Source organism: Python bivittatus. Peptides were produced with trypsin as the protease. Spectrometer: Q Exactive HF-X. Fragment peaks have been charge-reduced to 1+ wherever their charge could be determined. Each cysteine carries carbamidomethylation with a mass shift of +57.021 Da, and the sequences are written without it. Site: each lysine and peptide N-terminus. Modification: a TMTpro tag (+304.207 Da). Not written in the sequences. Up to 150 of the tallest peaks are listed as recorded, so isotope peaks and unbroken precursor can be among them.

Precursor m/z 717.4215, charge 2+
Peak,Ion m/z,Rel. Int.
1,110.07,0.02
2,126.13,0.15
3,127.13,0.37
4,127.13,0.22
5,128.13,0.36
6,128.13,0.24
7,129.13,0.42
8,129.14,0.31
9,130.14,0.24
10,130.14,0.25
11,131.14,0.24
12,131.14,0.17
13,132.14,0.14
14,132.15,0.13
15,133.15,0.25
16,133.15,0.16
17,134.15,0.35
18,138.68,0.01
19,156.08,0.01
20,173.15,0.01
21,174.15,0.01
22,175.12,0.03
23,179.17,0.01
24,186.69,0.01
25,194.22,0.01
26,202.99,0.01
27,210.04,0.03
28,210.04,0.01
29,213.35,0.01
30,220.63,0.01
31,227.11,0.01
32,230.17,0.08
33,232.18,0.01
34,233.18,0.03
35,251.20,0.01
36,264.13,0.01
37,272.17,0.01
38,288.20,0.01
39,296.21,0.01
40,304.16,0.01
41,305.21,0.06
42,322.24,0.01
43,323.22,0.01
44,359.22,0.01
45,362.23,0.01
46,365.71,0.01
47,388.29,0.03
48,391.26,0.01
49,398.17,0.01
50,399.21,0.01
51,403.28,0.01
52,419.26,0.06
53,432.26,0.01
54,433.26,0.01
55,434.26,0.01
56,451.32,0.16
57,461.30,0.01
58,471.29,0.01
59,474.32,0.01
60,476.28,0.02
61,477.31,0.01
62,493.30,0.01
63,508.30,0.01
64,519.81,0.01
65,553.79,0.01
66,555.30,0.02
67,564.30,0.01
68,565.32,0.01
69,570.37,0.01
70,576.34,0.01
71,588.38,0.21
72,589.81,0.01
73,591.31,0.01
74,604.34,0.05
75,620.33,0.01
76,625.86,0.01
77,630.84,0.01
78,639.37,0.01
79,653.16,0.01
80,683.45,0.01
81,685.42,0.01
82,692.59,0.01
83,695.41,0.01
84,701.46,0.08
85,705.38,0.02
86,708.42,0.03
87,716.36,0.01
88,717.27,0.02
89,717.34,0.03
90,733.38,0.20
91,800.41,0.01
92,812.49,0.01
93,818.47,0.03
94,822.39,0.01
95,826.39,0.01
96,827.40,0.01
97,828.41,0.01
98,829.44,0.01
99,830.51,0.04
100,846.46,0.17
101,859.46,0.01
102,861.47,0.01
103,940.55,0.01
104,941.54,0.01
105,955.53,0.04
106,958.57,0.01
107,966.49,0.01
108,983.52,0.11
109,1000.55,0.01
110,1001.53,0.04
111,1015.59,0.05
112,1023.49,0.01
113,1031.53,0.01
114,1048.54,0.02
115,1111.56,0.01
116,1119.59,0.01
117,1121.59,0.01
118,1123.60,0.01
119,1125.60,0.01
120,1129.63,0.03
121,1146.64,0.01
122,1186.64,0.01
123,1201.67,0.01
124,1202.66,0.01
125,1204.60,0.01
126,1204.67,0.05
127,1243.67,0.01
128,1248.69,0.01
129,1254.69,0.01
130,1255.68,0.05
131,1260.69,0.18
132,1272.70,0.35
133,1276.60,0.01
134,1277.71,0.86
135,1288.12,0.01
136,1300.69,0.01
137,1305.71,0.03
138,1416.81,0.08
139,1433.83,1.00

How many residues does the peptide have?
The peptide is 7 residues long.

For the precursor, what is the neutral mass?
Evaluating 2 × (m/z − 1.00728) gives 1432.828 Da.

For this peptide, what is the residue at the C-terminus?
Lysine (K)

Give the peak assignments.
1433.83 is parent; 129.13 is reporter ion; 127.13 is reporter ion; 128.13 is reporter ion; 134.15 is reporter ion; 129.14 is reporter ion; 130.14 is reporter ion; 133.15 is reporter ion; 131.14 is reporter ion; 128.13 is reporter ion; 130.14 is reporter ion; 127.13 is reporter ion; 588.38 is y2; 733.38 is b4; 131.14 is reporter ion; 846.46 is b5; 133.15 is reporter ion; 451.32 is y1; 126.13 is reporter ion; 132.14 is reporter ion; 132.15 is reporter ion; 983.52 is b6; 701.46 is y3; 305.21 is intact tag; 419.26 is b1; 1015.59 is y6; 604.34 is b3; 955.53 is a6; 830.51 is y4; 818.47 is a5; 708.42 is parent-H2O++; 705.38 is a4; 476.28 is b2; 110.07 is imm H; 829.44 is b5-NH3; 570.37 is y2-H2O; 576.34 is a3; 966.49 is b6-NH3; 812.49 is y4-H2O; 958.57 is y5; 941.54 is y5-NH3; 391.26 is a1; 508.30 is y6++; 683.45 is y3-H2O; 940.55 is y5-H2O

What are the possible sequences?
NGQEIHK
Conf.: 0.99

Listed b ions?
b1, b2, b3, b4, b5 and b6.

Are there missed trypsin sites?
None present.